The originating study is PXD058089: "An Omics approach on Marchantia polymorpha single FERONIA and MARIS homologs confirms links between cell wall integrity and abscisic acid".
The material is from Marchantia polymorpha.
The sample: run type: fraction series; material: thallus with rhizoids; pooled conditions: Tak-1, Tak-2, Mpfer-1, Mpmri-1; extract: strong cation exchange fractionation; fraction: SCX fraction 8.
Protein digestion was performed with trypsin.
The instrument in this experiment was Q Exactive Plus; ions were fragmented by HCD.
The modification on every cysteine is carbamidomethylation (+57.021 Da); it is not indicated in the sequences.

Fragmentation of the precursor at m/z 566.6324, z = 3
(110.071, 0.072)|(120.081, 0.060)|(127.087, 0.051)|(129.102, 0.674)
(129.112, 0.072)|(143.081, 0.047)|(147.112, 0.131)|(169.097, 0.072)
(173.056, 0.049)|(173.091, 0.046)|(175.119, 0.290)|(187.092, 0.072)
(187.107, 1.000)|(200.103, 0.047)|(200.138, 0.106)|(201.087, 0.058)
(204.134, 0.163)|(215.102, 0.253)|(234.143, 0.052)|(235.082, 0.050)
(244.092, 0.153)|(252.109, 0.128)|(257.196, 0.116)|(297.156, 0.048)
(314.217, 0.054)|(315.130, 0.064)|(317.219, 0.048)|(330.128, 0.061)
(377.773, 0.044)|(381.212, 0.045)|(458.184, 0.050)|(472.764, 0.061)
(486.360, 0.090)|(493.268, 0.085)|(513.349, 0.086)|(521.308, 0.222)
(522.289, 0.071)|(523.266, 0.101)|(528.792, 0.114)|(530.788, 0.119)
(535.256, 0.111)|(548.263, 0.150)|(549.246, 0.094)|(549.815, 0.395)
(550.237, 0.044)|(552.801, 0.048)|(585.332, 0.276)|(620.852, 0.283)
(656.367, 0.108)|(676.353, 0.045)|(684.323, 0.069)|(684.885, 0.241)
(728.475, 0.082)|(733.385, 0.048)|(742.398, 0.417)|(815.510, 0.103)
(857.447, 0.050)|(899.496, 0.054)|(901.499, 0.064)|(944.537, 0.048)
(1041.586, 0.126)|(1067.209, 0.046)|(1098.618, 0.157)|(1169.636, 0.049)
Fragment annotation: y1+ +R 175.12, y4+ +PIK 513.35, y6+ +SK 728.48, y7+ +S 815.51, y8+ +E 944.54, y9+ +P 1041.59, y9++ 521.31, y10+ +G 1098.62, y10++ 549.82, y11++ +A 585.33, y12++ +A 620.85, y13++ +A 656.37, y14++ +G 684.89, y15++ +D 742.40, b2+ +DV 215.10, b3+ +D 330.13, b5+ +GA 458.18, y3-NH3++ 200.14, y15-H2O++ 733.39, a2+ 187.11, internal-AA 143.08, internal-DG 173.06, internal-GAA 200.10, internal-DGA 244.09, internal-AAGP 297.16, internal-DGAA 315.13, imm(R) 129.11
ID: DVDGAAAGPESSKPIKR
Certainty: 0.99
PTMs: none | Elemental formula: C71H120N22O26 | Calculated mass: 1696.8744 Da | Precursor mass error: +0.6 ppm | Matched intensity: 59% | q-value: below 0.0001 | Stretches of unproven order: D1-V2, S12-K13, P14-K16